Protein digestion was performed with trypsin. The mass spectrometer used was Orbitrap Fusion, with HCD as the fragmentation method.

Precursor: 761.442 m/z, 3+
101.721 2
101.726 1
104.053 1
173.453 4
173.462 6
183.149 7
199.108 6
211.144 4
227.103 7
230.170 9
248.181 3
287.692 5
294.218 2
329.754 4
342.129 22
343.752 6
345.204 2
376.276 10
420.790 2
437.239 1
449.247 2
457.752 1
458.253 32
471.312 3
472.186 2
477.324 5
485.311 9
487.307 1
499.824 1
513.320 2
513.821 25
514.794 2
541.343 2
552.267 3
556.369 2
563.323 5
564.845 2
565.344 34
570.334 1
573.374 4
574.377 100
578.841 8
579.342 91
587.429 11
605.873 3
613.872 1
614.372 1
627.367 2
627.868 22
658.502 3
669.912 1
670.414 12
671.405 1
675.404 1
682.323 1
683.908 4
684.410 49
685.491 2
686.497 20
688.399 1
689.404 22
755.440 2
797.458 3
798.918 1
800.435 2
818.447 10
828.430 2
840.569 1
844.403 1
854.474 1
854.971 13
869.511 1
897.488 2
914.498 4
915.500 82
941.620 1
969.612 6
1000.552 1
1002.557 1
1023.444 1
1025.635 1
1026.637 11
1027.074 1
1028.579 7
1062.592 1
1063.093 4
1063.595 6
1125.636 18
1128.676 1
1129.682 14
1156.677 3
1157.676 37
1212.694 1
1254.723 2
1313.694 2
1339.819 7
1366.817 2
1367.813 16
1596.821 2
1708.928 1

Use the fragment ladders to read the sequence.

The uncharged mass of the precursor at m/z 761.442 (3+) is 2281.304 Da.

y ions read from the C-terminal end; the starting point is water plus a proton (19.018):
y1 376.276: +357.258 = K(+229.16)
y2 477.324: +101.048 = T
y3 574.377: +97.053 = P
y4 689.404: +115.027 = D
y5 818.447: +129.043 = E
y6 915.500: +97.053 = P
y7 1028.579: +113.079 = L/I
y8 1125.636: +97.057 = P
y10 1313.694: +188.058 = a gap (could be G + M, in either order)
y(n) 1596.821: +283.127 = a gap (could be P + W, in either order)
From the last y ion to the intact peptide (MH+): 685.49 = a gap (could be K(+229.16) + V, after taking off the terminal +229.16, in either order)

b ladder (N-terminus first), start = proton (1.007):
b1 587.429: +586.422 = K(+229.16) with the terminal +229.16
b2 686.497: +99.068 = V
b4 840.569: +154.072 = a gap (could be G + P, in either order)
b5 969.612: +129.043 = E
b6 1026.637: +57.025 = G
b7 1157.676: +131.039 = M
b8 1254.723: +97.047 = P
b9 1367.813: +113.090 = L/I
b(n) 1708.928: +341.115 = a stretch of undetermined residues
The last b ion falls 555.37 short of MH+ minus water, which corresponds to a stretch of undetermined residues

Putting the steps together: [TMT6plex]-K[TMT6plex]V(154.072 Da)EGMPLPEDPTK[TMT6plex]. This is not a full sequence. I and L are not distinguished.

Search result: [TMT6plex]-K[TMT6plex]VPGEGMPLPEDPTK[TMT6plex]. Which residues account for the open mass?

PG weighs 154.074, for the gap of 154.072.
Calculated mass 2281.296 Da; observed 2281.304 Da.

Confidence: secure, 99%
Labelled peaks:
376.28 y(1)
477.32 y(2)
574.38 y(3)
287.69 y(3)^2+
689.40 y(4)
345.20 y(4)^2+
818.45 y(5)
915.50 y(6)
458.25 y(6)^2+
1028.58 y(7)
514.79 y(7)^2+
1125.64 y(8)
563.32 y(8)^2+
1313.69 y(10)
1596.82 y(13)
798.92 y(13)^2+
587.43 b(1)
294.22 b(1)^2+
686.50 b(2)
343.75 b(2)^2+
840.57 b(4)
420.79 b(4)^2+
969.61 b(5)
485.31 b(5)^2+
1026.64 b(6)
513.82 b(6)^2+
1157.68 b(7)
579.34 b(7)^2+
1254.72 b(8)
627.87 b(8)^2+
1367.81 b(9)
684.41 b(9)^2+
797.46 b(11)^2+
1708.93 b(12)
854.97 b(12)^2+
556.37 y(3)-H2O
800.44 y(5)-H2O
897.49 y(6)-H2O
449.25 y(6)-H2O^2+
570.33 b(7)-H2O^2+
675.40 b(9)-H2O^2+
658.50 a(2)
941.62 a(5)
1129.68 a(7)
1339.82 a(9)
755.44 p-H2O^3+
183.15 int PL-CO
199.11 int PT
211.14 int PL
227.10 int PE
342.13 int PED
437.24 int PLPE
472.19 int PGEGM
552.27 int PLPED
104.05 immonium M
230.17 tag ion